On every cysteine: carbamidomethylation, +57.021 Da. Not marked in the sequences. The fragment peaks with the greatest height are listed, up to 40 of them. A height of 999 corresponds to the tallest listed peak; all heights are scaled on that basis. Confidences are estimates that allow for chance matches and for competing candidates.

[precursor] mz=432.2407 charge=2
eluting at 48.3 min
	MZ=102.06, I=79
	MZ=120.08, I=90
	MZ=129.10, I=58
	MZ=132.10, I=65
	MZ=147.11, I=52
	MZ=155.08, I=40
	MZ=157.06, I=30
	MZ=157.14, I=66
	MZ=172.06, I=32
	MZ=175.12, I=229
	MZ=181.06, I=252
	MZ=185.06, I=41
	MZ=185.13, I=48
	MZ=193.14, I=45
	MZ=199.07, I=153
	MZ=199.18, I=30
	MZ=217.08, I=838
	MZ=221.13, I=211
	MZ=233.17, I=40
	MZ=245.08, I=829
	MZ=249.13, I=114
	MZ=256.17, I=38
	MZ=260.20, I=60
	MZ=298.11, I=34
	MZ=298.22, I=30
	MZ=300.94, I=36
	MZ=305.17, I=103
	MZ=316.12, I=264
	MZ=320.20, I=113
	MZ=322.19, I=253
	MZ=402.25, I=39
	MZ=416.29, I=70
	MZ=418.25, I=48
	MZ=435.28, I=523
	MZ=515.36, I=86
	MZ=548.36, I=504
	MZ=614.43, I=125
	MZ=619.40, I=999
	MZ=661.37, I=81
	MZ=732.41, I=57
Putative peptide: DEALLFR
Confidence: very strong, 99%
Monoisotopic mass: 862.4549 Da
Precursor error: +13.9 ppm
Share of listed intensity explained: 73%
Neutral mass: 862.467 Da
Stretches of unproven order: D1-E2
Peaks accounted for:
y5: 619.40
a2: 217.08
b2: 245.08
y3: 435.28
y4: 548.36
b3: 316.12
y2: 322.19
y1: 175.12
y2-NH3: 305.17
F immonium: 120.08
E immonium: 102.06
AL-CO internal: 157.14
AL internal: 185.13
y3-NH3: 418.25
b3-H2O: 298.11
ALL internal: 298.22

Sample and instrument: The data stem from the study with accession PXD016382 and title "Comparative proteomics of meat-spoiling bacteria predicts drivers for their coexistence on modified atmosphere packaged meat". Sample conditions: material: bacterial cells; medium: meat simulation medium; time: exponential growth phase. Proteolysis: trypsin. The instrument in this experiment was Q Exactive HF-X; ions were fragmented by HCD.